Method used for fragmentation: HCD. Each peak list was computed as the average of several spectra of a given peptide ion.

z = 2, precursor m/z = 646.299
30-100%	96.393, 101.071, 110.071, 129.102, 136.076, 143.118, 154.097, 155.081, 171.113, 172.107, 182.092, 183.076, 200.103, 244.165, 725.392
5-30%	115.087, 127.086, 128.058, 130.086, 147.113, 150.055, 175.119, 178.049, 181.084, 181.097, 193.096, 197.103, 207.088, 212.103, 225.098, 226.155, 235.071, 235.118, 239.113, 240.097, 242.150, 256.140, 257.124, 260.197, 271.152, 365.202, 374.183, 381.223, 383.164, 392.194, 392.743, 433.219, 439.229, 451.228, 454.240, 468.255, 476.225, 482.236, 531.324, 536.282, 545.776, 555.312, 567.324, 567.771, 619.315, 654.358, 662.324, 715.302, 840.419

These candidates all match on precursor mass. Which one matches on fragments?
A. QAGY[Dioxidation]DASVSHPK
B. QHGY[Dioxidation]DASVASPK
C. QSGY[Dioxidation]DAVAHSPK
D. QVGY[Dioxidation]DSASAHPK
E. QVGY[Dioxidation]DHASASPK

Choice A, QAGY[Dioxidation]DASVSHPK.

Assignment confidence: firm, 99%
Marked peaks: 101.07 [a1+] | 110.07 [immonium H] | 129.10 [y1-H2O+] | 130.09 [y1-NH3+] | 136.08 [immonium Y] | 147.11 [y1+] | 172.11 [a2+] | 182.09 [b2-H2O+] | 183.08 [b2-NH3+] | 197.10 [internal-SH-CO] | 200.10 [b2+] | 207.09 [internal-SH-H2O] | 225.10 [internal-SH] | 226.16 [y2-H2O+] | 235.12 [internal-HP] | 239.11 [b3-H2O+] | 240.10 [b3-NH3+] | 244.17 [y2+] | 257.12 [b3+] | 381.22 [y3+] | 451.23 [y4-NH3+] | 468.26 [y4+] | 567.32 [y5+] | 654.36 [y6+] | 725.39 [y7+] | 840.42 [y8+]